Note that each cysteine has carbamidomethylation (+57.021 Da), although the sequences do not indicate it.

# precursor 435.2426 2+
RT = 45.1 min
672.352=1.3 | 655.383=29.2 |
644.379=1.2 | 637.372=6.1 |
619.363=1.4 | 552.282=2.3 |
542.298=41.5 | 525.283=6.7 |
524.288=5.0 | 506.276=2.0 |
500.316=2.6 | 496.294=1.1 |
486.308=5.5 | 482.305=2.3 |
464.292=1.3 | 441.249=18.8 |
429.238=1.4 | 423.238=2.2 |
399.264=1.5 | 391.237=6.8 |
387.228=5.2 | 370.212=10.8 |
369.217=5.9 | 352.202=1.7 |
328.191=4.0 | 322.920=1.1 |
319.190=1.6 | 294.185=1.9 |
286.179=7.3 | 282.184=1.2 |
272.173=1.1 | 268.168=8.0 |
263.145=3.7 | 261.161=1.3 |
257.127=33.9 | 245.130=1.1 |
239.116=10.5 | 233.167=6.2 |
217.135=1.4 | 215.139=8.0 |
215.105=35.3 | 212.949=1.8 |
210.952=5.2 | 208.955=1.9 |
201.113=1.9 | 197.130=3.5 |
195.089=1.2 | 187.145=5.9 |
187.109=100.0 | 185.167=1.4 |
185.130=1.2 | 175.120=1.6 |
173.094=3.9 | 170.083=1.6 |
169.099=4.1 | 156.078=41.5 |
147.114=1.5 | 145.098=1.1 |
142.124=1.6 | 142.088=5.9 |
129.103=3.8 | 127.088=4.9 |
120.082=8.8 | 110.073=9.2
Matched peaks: 187.109 = a2 | 542.298 = y5 | 156.078 = y1 | 215.105 = b2 | 257.127 = y2 | 655.383 = y6 | 441.249 = y4 | 370.212 = y3 | 239.116 = y2-H2O | 110.073 = imm. H | 215.139 = internal IT | 268.168 = internal ITA-H2O | 286.179 = internal ITA | 637.372 = y6-H2O | 187.145 = internal IT-CO | 387.228 = internal TALT | 524.288 = y5-H2O | 328.191 = b3 | 173.094 = internal TA | 197.130 = internal IT-H2O | 423.238 = y4-H2O | 352.202 = y3-H2O | 319.190 = y6-H2O++ | 399.264 = internal ITAL | 429.238 = b4 | 185.130 = internal AL | 145.098 = internal TA-CO
Candidate sequences: {"DVITALTH": 0.99}
Elemental formula: C38H64N10O13; Theoretical neutral mass: 868.4654 Da; Explained intensity: 79%; Backbone bonds with an ion: 6 of 7; From protein: Glycerophosphodiester phosphodiesterase 1 (GDE1, Q9NZC3); Organism: Homo sapiens; Observed mass: 868.471 Da

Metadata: Sample species: Homo sapiens. Dissociation method: HCD.